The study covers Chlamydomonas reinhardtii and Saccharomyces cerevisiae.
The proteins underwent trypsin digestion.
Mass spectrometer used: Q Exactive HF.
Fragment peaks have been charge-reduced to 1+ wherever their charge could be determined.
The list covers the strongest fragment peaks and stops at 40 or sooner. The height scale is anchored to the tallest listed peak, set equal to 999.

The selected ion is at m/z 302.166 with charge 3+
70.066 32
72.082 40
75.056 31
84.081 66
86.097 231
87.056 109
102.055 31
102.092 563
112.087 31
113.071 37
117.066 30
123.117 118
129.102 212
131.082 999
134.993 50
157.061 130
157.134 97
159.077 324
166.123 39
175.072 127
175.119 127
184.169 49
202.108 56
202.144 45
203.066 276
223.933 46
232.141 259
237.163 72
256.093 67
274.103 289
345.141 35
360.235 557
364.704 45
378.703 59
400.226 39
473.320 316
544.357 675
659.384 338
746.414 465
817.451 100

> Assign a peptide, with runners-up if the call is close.
  SASDALKGR	99%

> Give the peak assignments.
84.081 [immonium K-NH3], 86.097 [immonium L/I], 112.087 [immonium R-NH3], 131.082 [a2], 159.077 [b2], 175.072 [int. SD-CO], 175.119 [y1], 203.066 [int. SD], 232.141 [y2], 237.163 [y4²⁺], 256.093 [int. ASD-H2O], 274.103 [int. ASD], 345.141 [int. ASDA], 360.235 [y3], 364.704 [y7-H2O²⁺], 400.226 [y8-H2O²⁺], 473.320 [y4], 544.357 [y5], 659.384 [y6], 746.414 [y7], 817.451 [y8]

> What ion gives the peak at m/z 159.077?
m/z 159.077 is labelled b2, which refers to the first 2 residues (SA), charge 1+.

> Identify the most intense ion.
m/z 131.082: a2, the first 2 residues (SA), charge 1+, minus CO.

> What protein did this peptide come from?
Small ribosomal subunit protein eS1A (RPS1A, P33442, Saccharomyces cerevisiae), residues 56 to 64.

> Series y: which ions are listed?
y1, y2, y3, y4, y5, y6, y7 and y8.